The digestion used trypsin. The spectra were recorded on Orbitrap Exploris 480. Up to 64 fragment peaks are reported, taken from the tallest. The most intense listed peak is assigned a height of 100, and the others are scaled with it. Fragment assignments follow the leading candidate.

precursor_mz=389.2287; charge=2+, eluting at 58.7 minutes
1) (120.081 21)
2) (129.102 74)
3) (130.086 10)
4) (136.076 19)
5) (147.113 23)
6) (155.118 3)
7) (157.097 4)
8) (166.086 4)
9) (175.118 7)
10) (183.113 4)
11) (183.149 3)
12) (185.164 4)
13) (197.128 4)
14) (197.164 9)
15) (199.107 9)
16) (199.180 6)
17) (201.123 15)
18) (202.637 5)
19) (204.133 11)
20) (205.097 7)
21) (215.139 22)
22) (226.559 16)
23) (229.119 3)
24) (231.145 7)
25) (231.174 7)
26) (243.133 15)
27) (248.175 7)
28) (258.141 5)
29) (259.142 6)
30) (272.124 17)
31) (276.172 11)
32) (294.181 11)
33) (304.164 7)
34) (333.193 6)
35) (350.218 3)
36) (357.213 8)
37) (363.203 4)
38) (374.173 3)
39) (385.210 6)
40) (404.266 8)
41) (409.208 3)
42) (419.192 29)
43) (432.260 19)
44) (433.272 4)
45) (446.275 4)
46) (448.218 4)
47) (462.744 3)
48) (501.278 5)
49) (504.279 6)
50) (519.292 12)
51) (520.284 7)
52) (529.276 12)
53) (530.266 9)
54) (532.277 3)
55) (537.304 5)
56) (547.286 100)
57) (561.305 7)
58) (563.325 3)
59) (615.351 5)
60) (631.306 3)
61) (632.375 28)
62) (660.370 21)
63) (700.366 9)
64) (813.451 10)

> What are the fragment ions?
y2 (231.174), b2 (276.172), b3 (333.193), b4 (432.260), b5 (547.286), b6 (660.370), b2-NH3 (259.142), b5-H2O (529.276), b5-NH3 (530.266), a2 (248.175), a4 (404.266), a5 (519.292), a6 (632.375), int. GVD (272.124), int. FGV (304.164), int. GVDI (385.210), int. FGVD (419.192), immonium F (120.081)

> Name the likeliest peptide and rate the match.
1. KFGVDIV, probability 0.95

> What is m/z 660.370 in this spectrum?
The annotation at m/z 660.370 is b6, which stands for the first 6 residues (KFGVDI), charge 1+.

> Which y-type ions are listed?
y2.

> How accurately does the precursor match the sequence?
The m/z should be 389.2289 in theory, so the error is -0.5 ppm.

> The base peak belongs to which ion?
The ion b5 gives the peak at m/z 547.286; it corresponds to the first 5 residues (KFGVD), charge 1+.